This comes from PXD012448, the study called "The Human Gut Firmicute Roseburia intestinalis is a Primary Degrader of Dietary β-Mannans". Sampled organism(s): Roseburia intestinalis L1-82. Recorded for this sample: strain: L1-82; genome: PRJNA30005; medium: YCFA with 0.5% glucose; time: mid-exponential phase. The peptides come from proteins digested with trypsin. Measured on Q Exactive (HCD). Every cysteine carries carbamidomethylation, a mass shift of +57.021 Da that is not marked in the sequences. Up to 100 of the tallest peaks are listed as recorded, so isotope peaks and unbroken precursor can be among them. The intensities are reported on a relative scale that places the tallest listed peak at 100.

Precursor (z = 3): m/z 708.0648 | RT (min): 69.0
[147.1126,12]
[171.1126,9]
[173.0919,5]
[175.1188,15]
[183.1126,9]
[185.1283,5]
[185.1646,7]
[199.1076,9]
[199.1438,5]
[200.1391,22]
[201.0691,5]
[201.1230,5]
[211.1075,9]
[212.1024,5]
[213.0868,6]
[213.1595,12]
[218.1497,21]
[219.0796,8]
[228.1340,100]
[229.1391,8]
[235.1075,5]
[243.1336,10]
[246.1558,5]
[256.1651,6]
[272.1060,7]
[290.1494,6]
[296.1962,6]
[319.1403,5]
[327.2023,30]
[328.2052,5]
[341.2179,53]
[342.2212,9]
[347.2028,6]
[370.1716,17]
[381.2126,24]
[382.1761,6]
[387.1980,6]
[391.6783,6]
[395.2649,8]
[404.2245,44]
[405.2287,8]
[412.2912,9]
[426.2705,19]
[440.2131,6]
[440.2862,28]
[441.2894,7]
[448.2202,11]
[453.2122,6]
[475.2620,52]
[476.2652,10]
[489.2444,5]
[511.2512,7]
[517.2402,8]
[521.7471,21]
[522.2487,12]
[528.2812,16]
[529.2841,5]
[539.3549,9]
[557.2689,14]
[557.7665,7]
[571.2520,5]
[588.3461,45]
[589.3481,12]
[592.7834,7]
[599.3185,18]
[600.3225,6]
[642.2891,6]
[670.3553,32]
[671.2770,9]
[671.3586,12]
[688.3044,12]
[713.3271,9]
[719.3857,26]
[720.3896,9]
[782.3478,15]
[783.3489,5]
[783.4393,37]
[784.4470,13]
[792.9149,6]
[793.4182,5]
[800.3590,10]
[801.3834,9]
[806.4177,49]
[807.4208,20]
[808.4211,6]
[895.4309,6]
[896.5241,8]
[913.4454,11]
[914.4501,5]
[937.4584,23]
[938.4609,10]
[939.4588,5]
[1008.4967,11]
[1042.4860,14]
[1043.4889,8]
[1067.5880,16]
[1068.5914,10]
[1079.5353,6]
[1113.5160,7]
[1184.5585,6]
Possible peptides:
  INIVVPTGNFGNILAAFYAK (confidence 99%)
Modified residues: none | Error: +4.9 ppm | Bond coverage: 13 of 19 | Organism: Roseburia intestinalis | Measured neutral mass: 2121.173 Da | Order taken from the database: I1-N2, P6-F10, G11-N12
Fragment annotation: y_1 (147.1126), a_2 (200.1391), y_2-NH3 (201.1230), b_2-NH3 (211.1075), y_2 (218.1497), b_2 (228.1340), b_2 M+1 (229.1391), int LAA (256.1651), int AAF (290.1494), int VVP (296.1962), int GNF (319.1403), int NIV (327.2023), int NIV M+1 (328.2052), b_3 (341.2179), b_3 M+1 (342.2212), int PTGN (370.1716), y_3 (381.2126), int AFY (382.1761), a_4 (412.2912), int NIVV (426.2705), b_4 (440.2862), b_4 M+1 (441.2894), int AAFY (453.2122), y_4-NH3 (511.2512), int PTGNF (517.2402), y_4 (528.2812), y_4 M+1 (529.2841), b_5 (539.3549), y_5 (599.3185), y_5 M+1 (600.3225), y_6 (670.3553), y_6 M+1 (671.3586), y_7 (783.4393), y_7 M+1 (784.4470), y_8 (896.5241), y_10 (1067.5880), y_10 M+1 (1068.5914)
Likely also present: MPDLNAASLEAAMSMIAGTAR, 3+, precursor 707.68. Ions: y_1 (175.1188), y_2 (246.1558), y_3 (347.2028), y_4 (404.2245), y_5 (475.2620), b_5 (571.2520), y_6 (588.3461), b_6 (642.2891), b_7 (713.3271), y_7 (719.3857), b_8 (800.3590), y_8 (806.4177), b_9 (913.4454), y_9 (937.4584), y_10 (1008.4967), b_10 (1042.4860), y_11 (1079.5353), b_11 (1113.5160), b_12 (1184.5585)